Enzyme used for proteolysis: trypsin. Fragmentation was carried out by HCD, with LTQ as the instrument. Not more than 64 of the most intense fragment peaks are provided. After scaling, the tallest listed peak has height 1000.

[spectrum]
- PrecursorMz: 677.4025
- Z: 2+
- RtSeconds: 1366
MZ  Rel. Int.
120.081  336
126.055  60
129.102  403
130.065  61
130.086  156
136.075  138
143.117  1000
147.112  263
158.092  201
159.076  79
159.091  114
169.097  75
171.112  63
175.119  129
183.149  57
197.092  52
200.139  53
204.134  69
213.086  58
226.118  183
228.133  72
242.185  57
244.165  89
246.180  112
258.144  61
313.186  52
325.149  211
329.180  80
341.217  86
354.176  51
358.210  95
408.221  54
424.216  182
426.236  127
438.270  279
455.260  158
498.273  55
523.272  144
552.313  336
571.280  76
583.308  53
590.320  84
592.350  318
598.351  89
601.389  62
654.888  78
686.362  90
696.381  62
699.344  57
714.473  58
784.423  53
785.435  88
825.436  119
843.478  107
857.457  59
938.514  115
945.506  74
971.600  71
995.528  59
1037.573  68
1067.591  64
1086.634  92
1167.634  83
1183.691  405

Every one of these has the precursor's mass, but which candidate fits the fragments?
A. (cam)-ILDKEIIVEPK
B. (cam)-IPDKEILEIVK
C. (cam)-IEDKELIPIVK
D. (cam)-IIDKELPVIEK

B fits best.

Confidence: strong, 90%
Ions assigned: 147.112 (y1), 246.180 (y2), 601.389 (y5), 714.473 (y6), 971.600 (y8), 1086.634 (y9), 1183.691 (y10), 592.350 (y10²⁺), 171.112 (b1), 995.528 (b8), 498.273 (b8²⁺), 129.102 (y1-H2O), 130.086 (y1-NH3), 143.117 (a1), 583.308 (internal PDKEI)